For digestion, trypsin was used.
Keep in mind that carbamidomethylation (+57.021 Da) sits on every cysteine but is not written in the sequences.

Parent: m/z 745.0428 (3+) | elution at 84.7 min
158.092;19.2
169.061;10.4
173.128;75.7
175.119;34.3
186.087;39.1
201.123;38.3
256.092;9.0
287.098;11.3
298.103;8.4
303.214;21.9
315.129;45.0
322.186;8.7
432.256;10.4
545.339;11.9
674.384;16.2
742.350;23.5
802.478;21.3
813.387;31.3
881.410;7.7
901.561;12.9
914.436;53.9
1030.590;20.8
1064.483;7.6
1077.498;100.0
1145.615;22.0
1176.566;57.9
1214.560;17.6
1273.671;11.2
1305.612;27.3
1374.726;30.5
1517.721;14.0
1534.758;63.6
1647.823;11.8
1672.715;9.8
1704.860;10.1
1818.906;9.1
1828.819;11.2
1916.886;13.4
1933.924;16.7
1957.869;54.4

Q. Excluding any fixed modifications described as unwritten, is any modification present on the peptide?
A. Nope.

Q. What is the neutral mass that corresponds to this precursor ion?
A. 2232.107 Da [(m/z − 1.00728) × 3].

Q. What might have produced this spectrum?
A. SIVDNGLCTQDEVKEIEKR (0.99)

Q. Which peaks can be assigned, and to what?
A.
173.128 a2
1534.758 y12
201.123 b2
175.119 y1
1374.726 y11
1145.615 y9
303.214 y2
802.478 y6
1030.590 y8
158.092 y1-17
1933.924 y16
674.384 y5
1517.721 y12-17
1916.886 y16-17
545.339 y4
1647.823 y13
287.098 int(DNG)
1273.671 y10
432.256 y3
1704.860 y14
1818.906 y15
Further peaks fit a co-eluting peptide: NAEVYTAYQFER/2 at m/z 745.85, with b2 186.087, b3 315.129, y5 742.350, y6 813.387, y7 914.436, y8 1077.498, y9 1176.566, y10 1305.612